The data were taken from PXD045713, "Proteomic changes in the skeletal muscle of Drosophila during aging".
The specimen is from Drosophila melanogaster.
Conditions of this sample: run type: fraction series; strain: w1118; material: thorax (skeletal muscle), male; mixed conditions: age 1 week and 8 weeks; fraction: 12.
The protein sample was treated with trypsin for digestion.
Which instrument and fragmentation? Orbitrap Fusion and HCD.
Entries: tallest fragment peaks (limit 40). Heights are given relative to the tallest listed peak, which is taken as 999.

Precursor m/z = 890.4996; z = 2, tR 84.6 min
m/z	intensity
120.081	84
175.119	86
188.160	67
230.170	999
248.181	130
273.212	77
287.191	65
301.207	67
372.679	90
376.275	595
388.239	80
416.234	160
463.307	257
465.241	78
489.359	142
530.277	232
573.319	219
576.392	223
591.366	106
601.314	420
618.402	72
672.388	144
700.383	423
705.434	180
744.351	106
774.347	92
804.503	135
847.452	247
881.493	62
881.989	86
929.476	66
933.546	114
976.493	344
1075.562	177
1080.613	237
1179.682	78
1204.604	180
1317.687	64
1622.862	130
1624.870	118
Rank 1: (+229.16)-GENAVFEVELSK(+229.16) (confidence 99%)
Mods: a TMT 6/10/11-plex tag on the N-terminus and a TMT 6/10/11-plex tag on K12
Elemental formula: C74[13C]8H132N16[15N]2O25
Calculated monoisotopic mass: 1778.9820 Da
Bonds covered: 11 of 11
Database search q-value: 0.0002
Source protein: Titin (sls, Q9I7U4)
Organism: Drosophila melanogaster
Observed mass: 1778.985 Da
Order not shown by the fragments: none
Annotated peaks: immonium F = 120.081, tag ion = 230.170, b1 = 287.191, y1 = 376.275, a2 = 388.239, b2 = 416.234, y2 = 463.307, b3 = 530.277, a4 = 573.319, y3 = 576.392, b4 = 601.314, a5 = 672.388, b5 = 700.383, y4 = 705.434, y5 = 804.503, b6 = 847.452, precursor-H2O 2+ = 881.493, precursor-NH3 2+ = 881.989, y6 = 933.546, b7 = 976.493, b8 = 1075.562, y7 = 1080.613, y8 = 1179.682, b9 = 1204.604, b10 = 1317.687